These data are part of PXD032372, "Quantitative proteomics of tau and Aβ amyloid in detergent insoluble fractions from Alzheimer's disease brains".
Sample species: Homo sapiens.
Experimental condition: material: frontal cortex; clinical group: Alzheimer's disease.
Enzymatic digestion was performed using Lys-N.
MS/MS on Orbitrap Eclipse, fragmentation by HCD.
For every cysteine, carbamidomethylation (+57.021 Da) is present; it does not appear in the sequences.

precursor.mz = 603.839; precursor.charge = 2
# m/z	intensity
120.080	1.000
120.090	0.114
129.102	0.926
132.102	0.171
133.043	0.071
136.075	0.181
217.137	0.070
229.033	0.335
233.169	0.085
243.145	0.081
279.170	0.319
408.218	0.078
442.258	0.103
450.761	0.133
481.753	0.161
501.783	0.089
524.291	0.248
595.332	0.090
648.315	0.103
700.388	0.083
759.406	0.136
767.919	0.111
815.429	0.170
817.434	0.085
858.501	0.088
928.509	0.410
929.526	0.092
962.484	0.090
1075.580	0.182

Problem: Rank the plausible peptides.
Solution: KNTKLDDLFL (near certain)

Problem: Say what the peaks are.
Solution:
mz,ion
120.080,imm F
928.509,b8
279.170,y2
1075.580,b9
132.102,y1
815.429,b7
595.332,prec-NH3++
243.145,b2
408.218,b7++

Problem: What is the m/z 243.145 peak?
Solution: Peak m/z 243.145 -> b2: the first 2 residues (KN), charge 1+.

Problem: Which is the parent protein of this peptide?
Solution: Leucine-rich PPR motif-containing protein, mitochondrial (LRPPRC, P42704), residues 1347 to 1356.

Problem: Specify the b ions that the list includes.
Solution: b2, b7, b8 and b9.